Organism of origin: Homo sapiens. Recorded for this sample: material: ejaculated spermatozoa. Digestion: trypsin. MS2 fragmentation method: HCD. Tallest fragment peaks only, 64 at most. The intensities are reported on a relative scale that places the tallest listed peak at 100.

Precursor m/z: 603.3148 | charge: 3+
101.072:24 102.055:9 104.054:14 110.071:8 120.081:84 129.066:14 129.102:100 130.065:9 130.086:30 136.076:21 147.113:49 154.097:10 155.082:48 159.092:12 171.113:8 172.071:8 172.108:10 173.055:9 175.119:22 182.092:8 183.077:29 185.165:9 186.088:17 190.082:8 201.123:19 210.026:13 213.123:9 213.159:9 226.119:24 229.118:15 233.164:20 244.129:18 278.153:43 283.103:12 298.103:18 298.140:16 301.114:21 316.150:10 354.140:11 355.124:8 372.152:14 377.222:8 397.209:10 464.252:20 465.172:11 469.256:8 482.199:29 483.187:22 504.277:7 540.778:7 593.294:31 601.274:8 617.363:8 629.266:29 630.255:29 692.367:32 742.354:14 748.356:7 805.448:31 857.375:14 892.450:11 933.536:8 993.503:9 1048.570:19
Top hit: QAN[Deamidated]GQFIDKLVESVMK
ID confidence: 0.99
Other candidates: -
Formula: C79H130N20O26S | Explained intensity: 73% | Protein: A-kinase anchor protein 4 (AKAP4, Q5JQC9) | Observed mass: 1806.923 Da
Assigned peaks: 147.113: y(1); 278.153: y(2); 377.222: y(3); 464.252: y(4); 593.294: y(5); 692.367: y(6); 805.448: y(7); 933.536: y(8); 1048.570: y(9); 372.152: b(4); 129.102: y(1)-H2O; 130.086: y(1)-NH3; 182.092: b(2)-H2O; 183.077: b(2)-NH3; 298.103: b(3)-NH3; 354.140: b(4)-H2O; 355.124: b(4)-NH3; 482.199: b(5)-H2O; 483.187: b(5)-NH3; 629.266: b(6)-H2O; 630.255: b(6)-NH3; 742.354: b(7)-H2O; 857.375: b(8)-H2O; 101.072: a(1); 172.108: a(2); 173.055: N[Deamidated]G internal; 185.165: LV-CO internal; 186.088: GQ internal; 201.123: ID-CO internal; 213.159: LV internal; 229.118: ID internal; 244.129: DK internal; 298.140: VES-H2O internal; 301.114: N[Deamidated]GQ internal; 316.150: VES internal; 102.055: Imm-E; 104.054: Imm-M; 120.081: Imm-F